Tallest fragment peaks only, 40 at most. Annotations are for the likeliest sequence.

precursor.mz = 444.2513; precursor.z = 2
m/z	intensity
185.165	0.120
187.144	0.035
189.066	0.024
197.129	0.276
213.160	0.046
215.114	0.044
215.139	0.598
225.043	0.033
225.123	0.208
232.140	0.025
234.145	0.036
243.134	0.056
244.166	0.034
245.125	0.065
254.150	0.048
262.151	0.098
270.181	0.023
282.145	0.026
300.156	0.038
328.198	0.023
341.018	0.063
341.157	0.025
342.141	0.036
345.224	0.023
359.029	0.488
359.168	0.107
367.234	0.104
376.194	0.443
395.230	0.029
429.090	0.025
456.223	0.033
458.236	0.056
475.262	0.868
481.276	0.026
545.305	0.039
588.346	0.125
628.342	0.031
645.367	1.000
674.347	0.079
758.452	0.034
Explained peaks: y2 at 262.151 | y3 at 376.194 | y4 at 475.262 | y5 at 588.346 | y6 at 645.367 | y7 at 758.452 | b2 at 243.134 | b3 at 300.156 | y2-NH3 at 245.125 | y3-NH3 at 359.168 | y4-NH3 at 458.236 | y6-NH3 at 628.342 | b2-H2O at 225.123 | b3-H2O at 282.145 | b4-H2O at 395.230 | a2 at 215.139 | internal-LV-CO at 185.165 | internal-LV at 213.160 | internal-GLV at 270.181
Call: ELGLVNSR
Confidence: 99%
Calculated mass: 886.4872 Da
Precursor mass error: +0.9 ppm
Backbone bonds with an ion: 6 of 7
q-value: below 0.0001
From protein: fructose-bisphosphate aldolase (fbaA, Q8KDJ7)
Measured neutral mass: 886.488 Da

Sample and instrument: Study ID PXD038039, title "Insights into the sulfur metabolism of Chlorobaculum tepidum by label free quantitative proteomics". Origin (species): Chlorobaculum tepidum TLS. Sample details: material: whole cell lysate; time: 40 hours post incubation. Protease: trypsin. Fragmentation: HCD.